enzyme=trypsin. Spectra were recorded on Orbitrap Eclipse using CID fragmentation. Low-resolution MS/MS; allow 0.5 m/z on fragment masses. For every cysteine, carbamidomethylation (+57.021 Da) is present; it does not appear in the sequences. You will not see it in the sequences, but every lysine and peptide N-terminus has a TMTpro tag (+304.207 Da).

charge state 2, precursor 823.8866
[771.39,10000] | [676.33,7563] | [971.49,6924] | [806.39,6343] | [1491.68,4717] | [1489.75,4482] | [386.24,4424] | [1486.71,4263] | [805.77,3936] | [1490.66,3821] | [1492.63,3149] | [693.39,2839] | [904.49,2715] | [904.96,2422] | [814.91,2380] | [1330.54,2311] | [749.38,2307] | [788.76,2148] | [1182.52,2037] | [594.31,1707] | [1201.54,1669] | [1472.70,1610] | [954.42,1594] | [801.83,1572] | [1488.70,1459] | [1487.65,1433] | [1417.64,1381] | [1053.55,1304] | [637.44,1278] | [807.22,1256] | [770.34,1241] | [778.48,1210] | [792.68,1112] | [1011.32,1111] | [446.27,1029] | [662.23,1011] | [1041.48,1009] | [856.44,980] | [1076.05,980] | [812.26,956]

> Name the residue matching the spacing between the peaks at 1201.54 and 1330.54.
The observed gap, 129.00, agrees with the residue mass of glutamate (E), 129.04.

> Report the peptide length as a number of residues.
A total of 11 residues.

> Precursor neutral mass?
First m/z − 1.00728, then × 2: 1645.759 Da.

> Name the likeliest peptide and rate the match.
CEVYDTEEAAR
Certainty: 99%
Other candidates: none

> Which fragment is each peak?
446.27 [y4]; 594.31 [b2]; 676.33 [y6]; 693.39 [b3]; 814.91 [precursor-H2O(2+)]; 856.44 [b4]; 954.42 [y8]; 971.49 [b5]; 1053.55 [y9]; 1182.52 [y10]; 1201.54 [b7]; 1330.54 [b8]; 1472.70 [b10]

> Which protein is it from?
Uncharacterized protein (KY5_3402, A0A291Q9E6), residues 229 to 239.